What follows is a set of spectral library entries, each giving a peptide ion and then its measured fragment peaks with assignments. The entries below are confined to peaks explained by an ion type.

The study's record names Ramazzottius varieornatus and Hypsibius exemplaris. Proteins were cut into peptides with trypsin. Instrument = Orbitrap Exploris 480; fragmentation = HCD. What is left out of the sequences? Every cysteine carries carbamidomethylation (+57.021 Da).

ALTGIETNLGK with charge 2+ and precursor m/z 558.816
129.102 = 46 (y1-18)
130.087 = 17 (y1-17)
141.066 = 14 (internal TG-18)
147.113 = 20 (y1)
157.134 = 100 (a2)
159.077 = 21 (internal TG)
185.128 = 57 (b2)
186.123 = 13 (y2-18)
204.135 = 23 (y2)
216.099 = 9 (internal TN)
317.218 = 9 (y3)
325.189 = 11 (b4-18)
431.262 = 15 (y4)
457.752 = 10 (y9-18(2+))
466.758 = 8 (y9(2+))
532.304 = 26 (y5)
549.807 = 14 (prec-18(2+))
661.352 = 59 (y6)
774.436 = 21 (y7)
831.457 = 61 (y8)
932.503 = 87 (y9)
Reliability: 99%

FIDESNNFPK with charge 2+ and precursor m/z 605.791
129.102 = 2 (y1-18)
130.087 = 2 (y1-17)
147.113 = 4 (y1)
201.123 = 2 (internal ID-28)
202.083 = 2 (internal SN)
217.083 = 2 (internal ES)
226.155 = 3 (y2-18)
229.093 = 1 (internal NN)
229.118 = 2 (internal ID)
233.165 = 100 (a2)
244.166 = 21 (y2)
245.077 = 4 (internal DE)
261.160 = 12 (b2)
316.125 = 2 (internal SNN)
376.189 = 6 (b3)
391.233 = 7 (y3)
463.191 = 2 (internal SNNF)
505.276 = 3 (y4)
619.324 = 4 (y5)
706.353 = 14 (y6)
817.389 = 3 (y7-18)
835.396 = 14 (y7)
932.402 = 4 (y8-18)
933.395 = 10 (y8-17)
950.422 = 95 (y8)
1063.510 = 8 (y9)
Reliability: 99%

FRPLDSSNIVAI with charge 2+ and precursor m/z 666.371
143.118 = 4 (internal VA-28)
171.113 = 12 (internal VA)
203.140 = 30 (y2)
213.161 = 4 (internal IV)
287.151 = 8 (b2-17)
450.223 = 17 (b8-18(2+))
459.228 = 20 (b8(2+))
515.770 = 24 (b9(2+))
565.298 = 5 (b10(2+))
629.345 = 10 (b5)
803.407 = 5 (b7)
917.449 = 100 (b8)
1002.532 = 27 (a9)
1030.532 = 72 (b9)
1101.608 = 14 (a10)
1129.595 = 29 (b10)
1200.644 = 11 (b11)
Reliability: 99%

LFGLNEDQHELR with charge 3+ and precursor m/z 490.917
171.113 = 19 (internal GL)
175.119 = 39 (y1)
205.096 = 13 (internal FG)
233.165 = 97 (a2)
261.160 = 14 (b2)
288.204 = 71 (y2)
318.181 = 15 (b3)
341.686 = 11 (y5(2+))
417.247 = 40 (y3)
454.715 = 17 (y7-18(2+))
520.738 = 51 (y8(2+))
554.309 = 43 (y4)
577.284 = 23 (y9(2+))
597.281 = 14 (y10-17(2+))
605.796 = 100 (y10(2+))
665.340 = 15 (y5-17)
679.332 = 39 (y11(2+))
682.367 = 29 (y5)
797.385 = 56 (y6)
926.434 = 47 (y7)
1040.467 = 57 (y8)
Reliability: 99%

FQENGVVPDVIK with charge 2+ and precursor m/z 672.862
147.113 = 14 (y1)
213.088 = 6 (internal PD)
230.114 = 4 (internal QE-28)
248.139 = 5 (a2)
258.109 = 7 (internal QE)
259.108 = 25 (b2-17)
260.197 = 10 (y2)
271.141 = 8 (internal NGV)
276.134 = 66 (b2)
312.155 = 21 (internal VPD)
359.267 = 10 (y3)
388.149 = 4 (b3-17)
400.184 = 8 (internal ENGV)
405.178 = 13 (b3)
411.226 = 5 (internal VVPD)
425.241 = 9 (internal PDVI)
559.215 = 5 (b5-17)
571.345 = 100 (y5)
590.323 = 14 (y11-18(2+))
670.413 = 42 (y6)
769.480 = 7 (y7)
826.502 = 28 (y8)
923.525 = 5 (y9-17)
940.547 = 34 (y9)
1051.578 = 9 (y10-18)
1052.563 = 11 (y10-17)
1069.590 = 68 (y10)
Reliability: 99%